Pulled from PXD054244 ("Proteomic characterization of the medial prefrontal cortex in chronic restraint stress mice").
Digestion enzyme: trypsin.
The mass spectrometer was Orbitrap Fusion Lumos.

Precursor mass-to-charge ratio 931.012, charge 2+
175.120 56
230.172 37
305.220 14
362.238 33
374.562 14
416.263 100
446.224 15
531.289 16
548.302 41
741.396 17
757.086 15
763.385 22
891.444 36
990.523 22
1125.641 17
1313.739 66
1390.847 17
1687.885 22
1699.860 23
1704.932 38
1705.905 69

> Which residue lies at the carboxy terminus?
R, that is, arginine.

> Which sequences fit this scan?
- [+304.2071]-GADSQQVINIDQLR | confident

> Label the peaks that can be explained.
{"y1": 175.120, "b1": 362.238, "y3": 416.263, "y4": 531.289, "b3": 548.302, "y6-NH3": 741.396, "b5": 763.385, "b6": 891.444, "b7": 990.523, "y11": 1313.739}

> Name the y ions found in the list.
y1, y3, y4 and y11.

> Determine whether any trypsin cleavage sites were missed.
No missed cleavages.